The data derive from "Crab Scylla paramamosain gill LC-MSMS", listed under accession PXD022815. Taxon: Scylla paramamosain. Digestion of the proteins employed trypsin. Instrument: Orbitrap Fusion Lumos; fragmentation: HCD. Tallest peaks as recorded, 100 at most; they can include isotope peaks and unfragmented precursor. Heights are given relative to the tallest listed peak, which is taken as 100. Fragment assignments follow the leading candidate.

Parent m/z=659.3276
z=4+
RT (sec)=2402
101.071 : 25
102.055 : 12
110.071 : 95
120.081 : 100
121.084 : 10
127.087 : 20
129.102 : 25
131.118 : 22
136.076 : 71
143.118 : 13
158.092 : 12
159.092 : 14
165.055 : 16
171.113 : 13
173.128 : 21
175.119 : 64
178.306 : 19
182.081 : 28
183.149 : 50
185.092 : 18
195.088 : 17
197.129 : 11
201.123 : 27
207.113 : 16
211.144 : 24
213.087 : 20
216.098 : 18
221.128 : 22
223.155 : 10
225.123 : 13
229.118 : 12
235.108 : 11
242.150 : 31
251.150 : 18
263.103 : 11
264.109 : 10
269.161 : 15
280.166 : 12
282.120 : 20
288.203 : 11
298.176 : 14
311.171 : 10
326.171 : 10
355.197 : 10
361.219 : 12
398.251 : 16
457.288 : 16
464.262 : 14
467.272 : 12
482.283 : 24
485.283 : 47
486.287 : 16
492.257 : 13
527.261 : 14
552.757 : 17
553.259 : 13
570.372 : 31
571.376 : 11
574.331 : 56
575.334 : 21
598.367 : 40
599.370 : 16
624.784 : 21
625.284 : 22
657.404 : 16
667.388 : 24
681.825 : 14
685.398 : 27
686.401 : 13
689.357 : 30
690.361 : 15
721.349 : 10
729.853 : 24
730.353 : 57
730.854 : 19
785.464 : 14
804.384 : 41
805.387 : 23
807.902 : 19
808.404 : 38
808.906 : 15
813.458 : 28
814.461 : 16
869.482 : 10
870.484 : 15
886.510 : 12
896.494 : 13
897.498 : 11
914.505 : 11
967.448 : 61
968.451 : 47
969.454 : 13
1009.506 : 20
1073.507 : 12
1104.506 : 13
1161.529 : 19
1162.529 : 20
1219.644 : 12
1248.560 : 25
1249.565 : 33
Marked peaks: 120.081 is imm F, 110.071 is imm H, 136.076 is imm Y, 175.119 is y1, 967.448 is y9, 574.331 is y6, 183.149 is internal PL-CO, 968.451 is y9+i, 485.283 is b4, 804.384 is y8, 598.367 is b5, 1249.565 is y12+i, 242.150 is internal LQ, 570.372 is a5, 689.357 is y7, 813.458 is b7, 685.398 is b6, 201.123 is internal SL, 1248.560 is y12, 101.071 is imm Q, 729.853 is y14^2, 667.388 is b6-H2O, 211.144 is internal PL, 805.387 is y8+i, 625.284 is y12^2+i, 173.128 is internal SL-CO, 575.334 is y6+i, 624.784 is y12^2, 282.120 is internal SGH, 1162.529 is y11+i, 127.087 is b2-NH3^2, 213.087 is internal DP, 1161.529 is y11, 216.098 is internal QS, 185.092 is internal DP-CO, 552.757 is y10^2, 195.088 is internal GH, 398.251 is b3, 457.288 is a4, 657.404 is a6, 814.461 is b7+i, 599.370 is b5+i, 486.287 is b4+i, 690.361 is y7+i, 785.464 is a7, 298.176 is internal PLS, 1104.506 is y10, 553.259 is y10^2+i, 492.257 is internal PLSGH, 896.494 is b8-H2O, 969.454 is y9+2i, 686.401 is b6+i, 467.272 is b4-H2O, 361.219 is y3, 280.166 is internal PLS-H2O, 158.092 is y1-NH3, 886.510 is a8, 571.376 is a5+i, 235.108 is internal FD-CO, 897.498 is b8-H2O+i, 914.505 is b8, 263.103 is internal FD, 264.109 is internal SGH-H2O, 355.197 is internal PLSG, 121.084 is imm F+i, 326.171 is internal DPL
Putative IDs:
1) RLQSLSQTFDPLSGHYDDGGVSVR 0.99
Monoisotopic mass: 2633.2834 Da
Backbone bonds with an ion: 16 of 23
Protein match: Tyrosinase copper-binding domain-containing protein (O3P69_015327, A0AAW0T520)
Protein positions: 47-70
Species: Scylla paramamosain
Measured neutral mass: 2633.281 Da
Peptide ends: one end was not made by the enzyme
Order taken from the database: R1-Q3, F9-D10, P11-L12, G19-V21, S22-V23